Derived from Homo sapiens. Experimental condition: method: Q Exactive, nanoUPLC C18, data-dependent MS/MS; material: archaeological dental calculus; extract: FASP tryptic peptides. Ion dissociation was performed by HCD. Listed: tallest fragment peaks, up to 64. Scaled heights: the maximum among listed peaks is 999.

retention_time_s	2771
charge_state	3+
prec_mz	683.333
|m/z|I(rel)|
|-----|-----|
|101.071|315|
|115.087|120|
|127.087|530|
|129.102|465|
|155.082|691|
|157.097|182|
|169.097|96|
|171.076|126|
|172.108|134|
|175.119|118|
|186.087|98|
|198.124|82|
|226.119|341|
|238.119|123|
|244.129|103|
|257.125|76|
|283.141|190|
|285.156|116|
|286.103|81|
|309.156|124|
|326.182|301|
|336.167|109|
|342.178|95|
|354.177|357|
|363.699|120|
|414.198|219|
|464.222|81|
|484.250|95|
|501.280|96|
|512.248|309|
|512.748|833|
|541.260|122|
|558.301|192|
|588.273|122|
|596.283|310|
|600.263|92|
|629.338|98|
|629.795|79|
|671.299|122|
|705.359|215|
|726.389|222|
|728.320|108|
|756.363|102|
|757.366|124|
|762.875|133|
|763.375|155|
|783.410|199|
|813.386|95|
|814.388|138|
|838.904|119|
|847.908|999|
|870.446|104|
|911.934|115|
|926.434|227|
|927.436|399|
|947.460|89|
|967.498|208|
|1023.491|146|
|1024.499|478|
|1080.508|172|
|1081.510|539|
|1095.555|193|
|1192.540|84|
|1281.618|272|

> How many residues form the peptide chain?
The peptide has 24 residues.

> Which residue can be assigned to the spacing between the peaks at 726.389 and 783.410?
The observed gap, 57.021, agrees with the residue mass of glycine (G), 57.021.

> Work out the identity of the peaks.
175.119: y1 +R, 501.280: y5, 558.301: y6 +G, 629.338: y7 +A, 726.389: y8 +P, 363.699: y8^2, 783.410: y9 +G, 870.446: y10 +S, 967.498: y11 +P, 484.250: y11^2, 847.908: y19^2, 911.934: y21^2 +GA, 947.460: y22^2 +A, 155.082: b2 +GP, 226.119: b3 +A, 283.141: b4 +G, 354.177: b5 +A, 838.904: y19-H2O^2, 336.167: b5-H2O, 127.087: a2, 198.124: a3, 326.182: a5, 1024.499: precursor^2, 169.097: int(PA), 244.129: int(DK)

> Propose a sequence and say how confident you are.
GPAGAPGDKGESGPSGPAGPTGAR
Reliability: high, 99%

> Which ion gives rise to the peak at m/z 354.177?
What appears at m/z 354.177 is b5, namely the first 5 residues (GPAGA), charge 1+.

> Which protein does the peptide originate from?
Collagen alpha-1(I) chain (COL1A1, P02452), residues 773 to 796.